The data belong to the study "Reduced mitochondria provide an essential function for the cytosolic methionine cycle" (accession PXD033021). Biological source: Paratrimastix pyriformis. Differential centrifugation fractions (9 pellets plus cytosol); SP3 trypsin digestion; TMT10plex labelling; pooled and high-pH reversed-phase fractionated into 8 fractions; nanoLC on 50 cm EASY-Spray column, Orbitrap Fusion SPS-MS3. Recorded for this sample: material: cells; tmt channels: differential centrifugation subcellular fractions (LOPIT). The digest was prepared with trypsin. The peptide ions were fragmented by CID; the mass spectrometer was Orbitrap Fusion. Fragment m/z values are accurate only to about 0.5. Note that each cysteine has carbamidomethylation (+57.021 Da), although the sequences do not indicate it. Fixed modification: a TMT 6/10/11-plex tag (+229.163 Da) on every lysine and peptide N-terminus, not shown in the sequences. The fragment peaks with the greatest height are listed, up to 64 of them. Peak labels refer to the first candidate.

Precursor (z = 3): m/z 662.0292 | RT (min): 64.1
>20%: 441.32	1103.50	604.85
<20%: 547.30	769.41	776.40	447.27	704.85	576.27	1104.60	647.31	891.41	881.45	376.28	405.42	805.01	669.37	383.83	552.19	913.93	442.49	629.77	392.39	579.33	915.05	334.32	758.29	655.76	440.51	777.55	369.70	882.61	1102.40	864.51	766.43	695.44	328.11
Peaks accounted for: {"y1": 376.28, "b5^2+": 383.83, "b6^2+": 441.32, "y2": 447.27, "b8^2+": 547.30, "y8^2+": 552.19, "y3": 576.27, "b9^2+": 604.85, "y4": 647.31, "b10^2+": 669.37, "b4": 695.44, "b11^2+": 704.85, "b5": 766.43, "b12^2+": 769.41, "y5": 776.40, "y5 13C": 777.55, "b13^2+": 805.01, "b6": 881.45, "b6 13C": 882.61, "y6": 891.41, "y8": 1103.50, "y8 13C": 1104.60}
Candidates: {"RPIVADPDDEAEAK": "near certain"}
Calculated mass: 1983.0679 Da
Error: -1.1 ppm
Bonds covered: 9 of 13
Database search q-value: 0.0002
Source protein: MFS-type transporter (PAPYR_2293, A0ABQ8UQ13)
Residues: 229-242
Precursor neutral mass: 1983.066 Da
Residues the ladder does not order: R1-V4, P7-D8